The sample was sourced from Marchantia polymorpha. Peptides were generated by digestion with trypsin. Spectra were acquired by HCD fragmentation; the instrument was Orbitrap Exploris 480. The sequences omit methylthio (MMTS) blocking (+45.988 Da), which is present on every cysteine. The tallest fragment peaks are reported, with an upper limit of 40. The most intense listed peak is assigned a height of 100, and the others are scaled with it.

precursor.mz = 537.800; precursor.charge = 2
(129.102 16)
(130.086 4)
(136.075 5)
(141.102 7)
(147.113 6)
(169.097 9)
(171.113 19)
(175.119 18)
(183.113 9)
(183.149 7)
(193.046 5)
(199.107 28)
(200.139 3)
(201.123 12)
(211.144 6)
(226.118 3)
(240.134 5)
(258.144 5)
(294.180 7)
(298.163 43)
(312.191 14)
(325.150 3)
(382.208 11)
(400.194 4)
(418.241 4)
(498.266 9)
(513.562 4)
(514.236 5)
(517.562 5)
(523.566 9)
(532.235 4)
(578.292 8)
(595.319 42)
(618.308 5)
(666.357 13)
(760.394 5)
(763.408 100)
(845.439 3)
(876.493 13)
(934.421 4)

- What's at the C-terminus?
  Residue: arginine (R).

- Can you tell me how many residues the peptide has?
  10 residues in total.

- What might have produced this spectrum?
  1. TPLPAPPPER [firm, 99%]

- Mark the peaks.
  175.119	y1
498.266	y4
595.319	y5
298.163	y5(2+)
666.357	y6
763.408	y7
382.208	y7(2+)
876.493	y8
199.107	b2
312.191	b3
578.292	y5-17
294.180	b3-18
171.113	a2
141.102	internal PA-28
169.097	internal PA
183.149	internal PL-28
211.144	internal PL

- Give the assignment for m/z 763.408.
  The signal at m/z 763.408 is annotated y7: the last 7 residues (PAPPPER), charge 1+.

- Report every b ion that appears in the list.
  b2 and b3.

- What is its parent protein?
  MI domain-containing protein (AXG93_960s1220, A0A176VG49), residues 164 to 173.